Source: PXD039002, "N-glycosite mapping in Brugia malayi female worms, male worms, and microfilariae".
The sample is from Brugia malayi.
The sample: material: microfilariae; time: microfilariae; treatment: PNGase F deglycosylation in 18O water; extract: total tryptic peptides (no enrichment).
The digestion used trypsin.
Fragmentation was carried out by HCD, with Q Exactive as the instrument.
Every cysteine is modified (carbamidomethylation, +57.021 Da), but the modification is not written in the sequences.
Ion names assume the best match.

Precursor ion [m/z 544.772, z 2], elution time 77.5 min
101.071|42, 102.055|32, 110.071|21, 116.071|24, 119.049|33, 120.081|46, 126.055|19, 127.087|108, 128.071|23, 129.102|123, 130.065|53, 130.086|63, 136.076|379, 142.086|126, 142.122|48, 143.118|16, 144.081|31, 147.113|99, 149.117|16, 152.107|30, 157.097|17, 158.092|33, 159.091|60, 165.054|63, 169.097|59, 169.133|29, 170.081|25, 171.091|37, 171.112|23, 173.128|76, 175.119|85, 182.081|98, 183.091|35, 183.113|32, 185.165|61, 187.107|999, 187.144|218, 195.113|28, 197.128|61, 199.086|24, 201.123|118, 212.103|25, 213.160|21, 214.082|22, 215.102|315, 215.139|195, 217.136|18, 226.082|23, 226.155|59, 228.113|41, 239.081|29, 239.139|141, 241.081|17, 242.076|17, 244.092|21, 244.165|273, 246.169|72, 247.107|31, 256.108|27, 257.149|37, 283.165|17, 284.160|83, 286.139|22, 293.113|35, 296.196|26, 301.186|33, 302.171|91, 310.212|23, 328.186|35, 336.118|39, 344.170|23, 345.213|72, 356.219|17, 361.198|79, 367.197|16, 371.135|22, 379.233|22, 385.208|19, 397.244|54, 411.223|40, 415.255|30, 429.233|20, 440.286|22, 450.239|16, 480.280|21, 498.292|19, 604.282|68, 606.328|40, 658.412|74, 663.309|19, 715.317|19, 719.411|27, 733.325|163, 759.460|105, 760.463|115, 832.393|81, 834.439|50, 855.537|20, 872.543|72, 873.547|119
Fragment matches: 175.119 is y1 | 361.198 is y2 | 604.282 is y4 | 733.325 is y5 | 832.393 is y6 | 257.149 is b2 | 356.219 is b3 | 158.092 is y1-NH3 | 344.170 is y2-NH3 | 715.317 is y5-H2O | 239.139 is b2-H2O | 116.071 is a1 | 102.055 is immonium E | 159.091 is immonium W
Best candidate: (ac)-TLVENEWR, probability 0.90
PTMs: acetylation on the N-terminus; Molecular formula: C48H73N13O16; Matched intensity: 13%; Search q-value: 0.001; Precursor neutral mass: 1087.529 Da; Stretches of unproven order: T1-L2, N5-E6